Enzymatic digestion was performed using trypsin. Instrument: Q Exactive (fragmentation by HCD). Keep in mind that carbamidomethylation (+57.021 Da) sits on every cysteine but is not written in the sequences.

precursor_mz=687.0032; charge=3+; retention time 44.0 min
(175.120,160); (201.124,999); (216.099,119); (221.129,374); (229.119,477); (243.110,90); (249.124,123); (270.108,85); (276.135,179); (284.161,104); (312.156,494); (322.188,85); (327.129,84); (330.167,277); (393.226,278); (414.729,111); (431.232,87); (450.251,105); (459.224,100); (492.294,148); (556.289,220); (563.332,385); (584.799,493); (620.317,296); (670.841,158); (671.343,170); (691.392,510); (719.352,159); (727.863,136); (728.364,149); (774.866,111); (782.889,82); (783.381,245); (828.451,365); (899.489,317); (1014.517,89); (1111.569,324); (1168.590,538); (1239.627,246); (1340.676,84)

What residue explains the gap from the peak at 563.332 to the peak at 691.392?
Measured gap 128.060 versus residue mass 128.059: a match to glutamine (Q).

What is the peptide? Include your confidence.
DLTFQNTAGPDAHQAVAFR
ID confidence: high

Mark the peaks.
[(175.12, "y1"), (201.12, "a2"), (216.10, "int NT"), (221.13, "int TF-CO"), (229.12, "b2"), (243.11, "int QN"), (249.12, "int TF"), (270.11, "int GPD"), (276.14, "int FQ"), (312.16, "b3-H2O"), (322.19, "y2"), (330.17, "b3"), (393.23, "y3"), (414.73, "y7²⁺"), (450.25, "y8²⁺"), (459.22, "b4-H2O"), (492.29, "y4"), (556.29, "y10²⁺"), (563.33, "y5"), (584.80, "y11²⁺"), (620.32, "y12²⁺"), (670.84, "y13²⁺"), (671.34, "y13²⁺ M+1"), (691.39, "y6"), (719.35, "y14-NH3²⁺"), (727.86, "y14²⁺"), (728.36, "y14²⁺ M+1"), (782.89, "y15-H2O²⁺"), (783.38, "y15-NH3²⁺"), (828.45, "y7"), (899.49, "y8"), (1014.52, "y9"), (1111.57, "y10"), (1168.59, "y11"), (1239.63, "y12"), (1340.68, "y13")]

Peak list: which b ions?
b2 and b3.

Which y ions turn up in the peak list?
y1, y2, y3, y4, y5, y6, y7, y8, y9, y10, y11, y12, y13 and y14.

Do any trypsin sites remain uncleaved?
No.

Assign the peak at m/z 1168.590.
m/z 1168.590: y11, the last 11 residues (GPDAHQAVAFR), charge 1+.